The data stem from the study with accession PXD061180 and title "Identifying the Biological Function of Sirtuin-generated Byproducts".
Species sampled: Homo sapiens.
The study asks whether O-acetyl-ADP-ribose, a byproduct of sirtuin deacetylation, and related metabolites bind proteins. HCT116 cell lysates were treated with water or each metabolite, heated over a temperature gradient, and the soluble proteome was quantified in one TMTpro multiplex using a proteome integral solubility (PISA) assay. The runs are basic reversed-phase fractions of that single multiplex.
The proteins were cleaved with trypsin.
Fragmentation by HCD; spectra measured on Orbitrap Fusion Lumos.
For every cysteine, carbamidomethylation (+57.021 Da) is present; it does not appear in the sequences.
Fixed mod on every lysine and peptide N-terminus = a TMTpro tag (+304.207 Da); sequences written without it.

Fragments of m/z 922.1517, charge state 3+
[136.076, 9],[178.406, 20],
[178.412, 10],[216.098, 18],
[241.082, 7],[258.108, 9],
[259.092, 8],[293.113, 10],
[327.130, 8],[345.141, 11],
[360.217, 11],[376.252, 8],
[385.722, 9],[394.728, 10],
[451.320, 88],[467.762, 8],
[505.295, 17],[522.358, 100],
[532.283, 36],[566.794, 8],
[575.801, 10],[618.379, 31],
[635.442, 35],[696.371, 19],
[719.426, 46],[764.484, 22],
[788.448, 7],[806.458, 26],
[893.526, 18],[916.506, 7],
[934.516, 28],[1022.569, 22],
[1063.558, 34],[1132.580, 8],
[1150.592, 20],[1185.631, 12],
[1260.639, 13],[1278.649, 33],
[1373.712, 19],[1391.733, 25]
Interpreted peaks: 451.320 -> y1 | 522.358 -> y2 | 635.442 -> y3 | 764.484 -> y4 | 893.526 -> y5 | 1022.569 -> y6 | 1185.631 -> y7 | 1373.712 -> y9 | 376.252 -> b1 | 505.295 -> b2 | 618.379 -> b3 | 719.426 -> b4 | 806.458 -> b5 | 934.516 -> b6 | 1063.558 -> b7 | 1150.592 -> b8 | 1278.649 -> b9 | 1391.733 -> b10 | 788.448 -> b5-H2O | 916.506 -> b6-H2O | 1132.580 -> b8-H2O | 1260.639 -> b9-H2O | 216.098 -> int SQ | 241.082 -> int EE-H2O | 258.108 -> int QE | 259.092 -> int EE | 293.113 -> int YE | 327.130 -> int SQE-H2O | 345.141 -> int SQE | 136.076 -> Imm-Y
Leading candidate: AELTSQESQISTYEEELAK (confident)
Modifications: only the fixed ones; Elemental formula: C107[13C]14H196N24[15N]4O44; Precursor error: +0.8 ppm; Intensity explained: 83%; Cleavages seen: 17 of 18; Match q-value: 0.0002; Source protein: Epidermal growth factor receptor substrate 15 (EPS15, P42566); Residues: 431-449; Species: Homo sapiens; Measured neutral mass: 2763.433 Da; Residues the ladder does not order: S11-T12